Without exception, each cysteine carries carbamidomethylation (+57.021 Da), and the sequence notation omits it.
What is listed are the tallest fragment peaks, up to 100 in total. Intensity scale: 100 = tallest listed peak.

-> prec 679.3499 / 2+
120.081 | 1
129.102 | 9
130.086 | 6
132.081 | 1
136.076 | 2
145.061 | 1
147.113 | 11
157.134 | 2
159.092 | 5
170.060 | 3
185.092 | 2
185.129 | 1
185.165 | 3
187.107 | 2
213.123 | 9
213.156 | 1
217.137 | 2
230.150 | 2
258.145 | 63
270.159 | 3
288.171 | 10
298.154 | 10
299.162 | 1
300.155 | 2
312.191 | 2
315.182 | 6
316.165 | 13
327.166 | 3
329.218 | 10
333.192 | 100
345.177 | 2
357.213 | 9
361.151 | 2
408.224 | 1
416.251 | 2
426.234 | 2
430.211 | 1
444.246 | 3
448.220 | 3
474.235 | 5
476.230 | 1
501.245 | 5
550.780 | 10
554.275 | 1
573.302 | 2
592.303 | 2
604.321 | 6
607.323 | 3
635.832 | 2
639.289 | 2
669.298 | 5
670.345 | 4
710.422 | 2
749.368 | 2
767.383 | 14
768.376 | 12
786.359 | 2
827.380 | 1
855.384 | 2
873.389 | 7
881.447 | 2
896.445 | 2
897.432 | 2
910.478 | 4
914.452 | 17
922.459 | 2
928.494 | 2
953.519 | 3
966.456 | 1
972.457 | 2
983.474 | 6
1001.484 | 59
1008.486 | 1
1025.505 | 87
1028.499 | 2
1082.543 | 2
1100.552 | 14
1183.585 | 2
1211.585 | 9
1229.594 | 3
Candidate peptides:
* SGLVSFYRDWK	99%
Mods: none
Formula: C64H92N16O17
Theoretical neutral mass: 1356.6826 Da
Error: +1.9 ppm
Species: Homo sapiens
Order not fixed by the main ion series: none
Annotation:
mz,ion
120.08,F immonium
129.10,y1-H2O
130.09,y1-NH3
136.08,Y immonium
145.06,b2
147.11,y1
159.09,W immonium
187.11,internal VS
230.15,a3
258.15,b3
315.18,y2-H2O
316.17,y2-NH3
329.22,a4
333.19,y2
357.21,b4
416.25,a5
426.23,b5-H2O
430.21,y3-H2O
444.25,b5
448.22,y3
501.25,y7^2+
550.78,y8^2+
554.28,internal SFYR
573.30,b6-H2O
604.32,y4
607.32,y9^2+
635.83,y10^2+
670.35,p-H2O^2+
749.37,y5-H2O
767.38,y5
896.45,y6-H2O
897.43,y6-NH3
910.48,b8
914.45,y6
983.47,y7-H2O
1001.48,y7
1008.49,b9-NH3
1025.51,b9
1082.54,y8-H2O
1100.55,y8
1183.59,a10
1211.59,b10

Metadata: Biological source: Homo sapiens. The protein sample was treated with trypsin for digestion. Fragmentation mode: HCD.